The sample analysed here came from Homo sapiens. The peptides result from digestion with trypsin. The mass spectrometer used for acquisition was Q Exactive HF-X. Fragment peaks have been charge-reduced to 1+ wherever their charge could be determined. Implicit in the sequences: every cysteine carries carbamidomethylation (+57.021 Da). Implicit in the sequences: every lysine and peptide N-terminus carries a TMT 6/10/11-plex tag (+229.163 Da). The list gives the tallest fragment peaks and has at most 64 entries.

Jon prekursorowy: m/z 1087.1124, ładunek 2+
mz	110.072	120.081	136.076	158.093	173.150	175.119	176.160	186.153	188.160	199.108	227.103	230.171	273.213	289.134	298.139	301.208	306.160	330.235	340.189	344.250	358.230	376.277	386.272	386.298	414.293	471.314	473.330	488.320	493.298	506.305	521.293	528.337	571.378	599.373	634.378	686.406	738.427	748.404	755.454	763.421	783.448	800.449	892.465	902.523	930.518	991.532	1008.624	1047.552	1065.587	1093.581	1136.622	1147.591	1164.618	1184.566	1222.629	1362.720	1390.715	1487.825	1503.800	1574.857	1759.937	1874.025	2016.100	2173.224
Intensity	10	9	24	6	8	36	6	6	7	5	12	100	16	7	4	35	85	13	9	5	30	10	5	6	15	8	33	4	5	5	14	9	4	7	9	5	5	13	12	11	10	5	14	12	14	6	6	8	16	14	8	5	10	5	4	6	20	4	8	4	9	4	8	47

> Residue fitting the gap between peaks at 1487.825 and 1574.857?
Peak-to-peak difference 87.032; matches serine (S), residue mass 87.032.

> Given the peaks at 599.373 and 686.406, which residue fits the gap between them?
The gap comes to 87.033. The residue that fits is serine (S), residue mass 87.032.

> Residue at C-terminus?
R (arginine).

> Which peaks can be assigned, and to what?
175.119 = y1 +R | 488.320 = y4 +SLL | 1008.624 = y10 | 1487.825 = y15 | 1574.857 = y16 +S | 1759.937 = y19 +GGA | 301.208 = b1 +A | 414.293 = b2 +L | 471.314 = b3 +G | 528.337 = b4 +G | 599.373 = b5 +A | 686.406 = b6 +S | 800.449 = b8 +GG | 1222.629 = b12 | 158.093 = y1-17 | 1147.591 = b11-18 | 273.213 = a1 | 386.298 = a2 | 571.378 = a5 | 2173.224 = parent | 136.076 = immonium Y | 230.171 = tag ion

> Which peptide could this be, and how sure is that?
ALGGASGGYTTGPGPLVSLLR - 0.99

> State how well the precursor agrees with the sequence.
The deviation from the calculated m/z of 1087.1126 is -0.1 ppm.